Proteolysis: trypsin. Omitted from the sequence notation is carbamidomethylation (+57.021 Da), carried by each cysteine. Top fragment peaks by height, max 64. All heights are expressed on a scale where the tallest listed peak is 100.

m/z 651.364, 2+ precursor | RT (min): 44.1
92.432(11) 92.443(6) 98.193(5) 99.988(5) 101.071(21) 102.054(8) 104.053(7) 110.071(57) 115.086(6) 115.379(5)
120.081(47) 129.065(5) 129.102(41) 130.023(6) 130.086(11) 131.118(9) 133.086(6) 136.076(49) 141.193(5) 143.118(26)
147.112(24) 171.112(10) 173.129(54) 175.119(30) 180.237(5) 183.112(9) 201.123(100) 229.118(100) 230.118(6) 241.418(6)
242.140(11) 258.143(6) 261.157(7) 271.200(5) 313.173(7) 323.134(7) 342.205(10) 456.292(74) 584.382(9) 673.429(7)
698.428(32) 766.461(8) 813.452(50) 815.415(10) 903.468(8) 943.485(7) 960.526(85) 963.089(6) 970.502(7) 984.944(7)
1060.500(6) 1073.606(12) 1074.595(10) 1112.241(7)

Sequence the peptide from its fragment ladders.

Neutral mass 1300.713 Da (precursor m/z 651.364, 2+).

y ladder (C-terminus first), start = water + proton (19.018):
y1 175.119: +156.101 = R
y ion 456.292: +281.173 = a gap that this step does not resolve
y ion 584.382: +128.090 = K
y ion 698.428: +114.046 = N
y ion 813.452: +115.024 = D
y ion 960.526: +147.074 = F
y ion 1073.606: +113.080 = L/I
Interval from the last y ion to the full peptide (MH+): 228.11 = a gap that may be D + L/I, or E + V (this step gives no order)

In the b series, reading runs from the N-terminus and begins at a proton (1.007):
b2 229.118: +228.111 = a gap that may be D + L/I, or E + V, or M + P (this step gives no order)
b3 342.205: +113.087 = L/I
b ion 943.485: +601.280 = a gap that this step does not resolve
Difference between MH+ less water and the last b ion: 340.23 = a gap that this step does not resolve

b 943.485 plus y 456.292 differs from the neutral mass plus two protons by 97.05 = P
b 943.485 plus y 175.119 differs from the neutral mass plus two protons by 184.12 = a gap that may be A + L/I (this step gives no order)

These singly charged ions give only part of the sequence: <gap 228.111>LFDNKP<gap 184.12>R. Mass does not tell L from I, so L stands for either.

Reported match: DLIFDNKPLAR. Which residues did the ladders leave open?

228.111: DL, 228.111 by calculation
184.12: LA, 184.121 by calculation
Whole peptide: calculated 1300.714 Da, measured 1300.713.

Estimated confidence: 99%
Ion assignments:
- 201.123: a(2)
- 229.118: b(2)
- 960.526: y(8)
- 456.292: y(4)
- 813.452: y(7)
- 120.081: imm F
- 698.428: y(6)
- 175.119: y(1)
- 1073.606: y(9)
- 342.205: b(3)
- 584.382: y(5)
- 943.485: b(8)
- 261.157: int. IF